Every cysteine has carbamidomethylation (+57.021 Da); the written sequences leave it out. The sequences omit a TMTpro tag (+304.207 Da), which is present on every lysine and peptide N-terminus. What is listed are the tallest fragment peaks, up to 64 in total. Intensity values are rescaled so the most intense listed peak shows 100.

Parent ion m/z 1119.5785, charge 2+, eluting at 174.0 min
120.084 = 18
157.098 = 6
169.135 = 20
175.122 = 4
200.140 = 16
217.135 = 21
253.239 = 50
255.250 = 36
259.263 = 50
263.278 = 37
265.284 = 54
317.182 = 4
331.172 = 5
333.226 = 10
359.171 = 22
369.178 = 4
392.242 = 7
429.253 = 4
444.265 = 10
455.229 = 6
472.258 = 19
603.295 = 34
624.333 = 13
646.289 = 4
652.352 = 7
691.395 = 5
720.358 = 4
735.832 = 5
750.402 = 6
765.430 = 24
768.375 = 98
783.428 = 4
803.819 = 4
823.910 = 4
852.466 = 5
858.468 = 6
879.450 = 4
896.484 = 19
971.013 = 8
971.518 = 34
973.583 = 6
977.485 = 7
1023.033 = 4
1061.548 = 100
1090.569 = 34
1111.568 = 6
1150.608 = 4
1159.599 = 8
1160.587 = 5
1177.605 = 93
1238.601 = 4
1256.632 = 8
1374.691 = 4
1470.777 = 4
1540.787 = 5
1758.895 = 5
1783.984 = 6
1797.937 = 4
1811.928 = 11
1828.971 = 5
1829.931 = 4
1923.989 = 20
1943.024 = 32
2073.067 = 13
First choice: SPTTGNDLSPPVPFNLMF (confidence 0.90)
Monoisotopic mass: 2237.1363 Da
Precursor error: +2.7 ppm
Explained intensity: 42%
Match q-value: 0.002
Observed mass: 2237.142 Da
Peptide ends: one end was not made by the enzyme
Explained peaks:
120.084 = 18 ?
157.098 = 6 ?
169.135 = 20 ?
175.122 = 4 ?
200.140 = 16 ?
217.135 = 21 ?
253.239 = 50 ?
255.250 = 36 ?
259.263 = 50 ?
263.278 = 37 ?
265.284 = 54 ?
317.182 = 4 ?
331.172 = 5 ?
333.226 = 10 ?
359.171 = 22 int PFN
369.178 = 4 ?
392.242 = 7 b1
429.253 = 4 ?
444.265 = 10 ?
455.229 = 6 ?
472.258 = 19 int PFNL
603.295 = 34 int PFNLM
624.333 = 13 ?
646.289 = 4 ?
652.352 = 7 ?
691.395 = 5 b4
720.358 = 4 ?
735.832 = 5 ?
750.402 = 6 ?
765.430 = 24 ?
768.375 = 98 y6
783.428 = 4 ?
803.819 = 4 ?
823.910 = 4 ?
852.466 = 5 ?
858.468 = 6 ?
879.450 = 4 ?
896.484 = 19 ?
971.013 = 8 ?
971.518 = 34 ?
973.583 = 6 ?
977.485 = 7 b7
1023.033 = 4 ?
1061.548 = 100 y9
1090.569 = 34 b8
1111.568 = 6 ?
1150.608 = 4 ?
1159.599 = 8 b9-H2O
1160.587 = 5 ?
1177.605 = 93 b9
1238.601 = 4 ?
1256.632 = 8 ?
1374.691 = 4 ?
1470.777 = 4 b12
1540.787 = 5 ?
1758.895 = 5 ?
1783.984 = 6 ?
1797.937 = 4 ?
1811.928 = 11 b15-NH3
1828.971 = 5 ?
1829.931 = 4 ?
1923.989 = 20 ?
1943.024 = 32 ?
2073.067 = 13 b17

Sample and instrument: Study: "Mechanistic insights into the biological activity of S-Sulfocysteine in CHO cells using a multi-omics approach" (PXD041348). organism=Cricetulus griseus. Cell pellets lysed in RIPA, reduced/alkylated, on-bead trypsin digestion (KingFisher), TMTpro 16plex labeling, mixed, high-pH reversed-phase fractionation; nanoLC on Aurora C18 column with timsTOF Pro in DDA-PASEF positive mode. Sample conditions: run type: fraction series; strain: CHO-K1 GS; material: cells; extract: tryptic peptides, high pH reversed-phase fraction; fraction: fraction 4. Proteolysis: trypsin. Run on timsTOF Pro.